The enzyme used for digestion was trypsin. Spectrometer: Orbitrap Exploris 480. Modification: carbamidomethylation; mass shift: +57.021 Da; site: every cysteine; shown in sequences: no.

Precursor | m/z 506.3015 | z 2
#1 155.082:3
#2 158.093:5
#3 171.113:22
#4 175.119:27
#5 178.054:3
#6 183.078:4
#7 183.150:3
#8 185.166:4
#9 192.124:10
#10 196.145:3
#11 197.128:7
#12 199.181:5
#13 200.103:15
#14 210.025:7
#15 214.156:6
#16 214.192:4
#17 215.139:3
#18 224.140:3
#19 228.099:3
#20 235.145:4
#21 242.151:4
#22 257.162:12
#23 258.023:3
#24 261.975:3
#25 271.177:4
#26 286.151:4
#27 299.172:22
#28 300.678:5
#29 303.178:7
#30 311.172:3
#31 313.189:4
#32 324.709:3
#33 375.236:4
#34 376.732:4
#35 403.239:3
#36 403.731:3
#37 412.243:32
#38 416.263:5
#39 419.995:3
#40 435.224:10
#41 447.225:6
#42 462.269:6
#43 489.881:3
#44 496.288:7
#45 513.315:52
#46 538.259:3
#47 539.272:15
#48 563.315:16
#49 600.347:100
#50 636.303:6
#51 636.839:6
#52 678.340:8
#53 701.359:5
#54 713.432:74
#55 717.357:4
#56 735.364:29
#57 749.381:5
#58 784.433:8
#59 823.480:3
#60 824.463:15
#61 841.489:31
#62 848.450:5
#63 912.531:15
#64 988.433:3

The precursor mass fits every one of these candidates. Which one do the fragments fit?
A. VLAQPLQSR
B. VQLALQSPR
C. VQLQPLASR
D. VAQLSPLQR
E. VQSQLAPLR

D, that is, VAQLSPLQR. Totals of matched b and y ions: 4 for A, 4 for B, 2 for C, 12 for D and 2 for E.

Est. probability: 99%
Fragment assignments:
158.093	y1-NH3
171.113	b2
175.119	y1
200.103	internal-AQ
214.156	internal-QL-CO
242.151	internal-QL
257.162	y4(2+)
271.177	a3
286.151	y2-NH3
299.172	b3
300.678	y5(2+)
303.178	y2
313.189	internal-AQL
412.243	y7-H2O(2+)
416.263	y3
496.288	y4-NH3
513.315	y4
600.347	y5
713.432	y6
823.480	y7-H2O
824.463	y7-NH3
841.489	y7
912.531	y8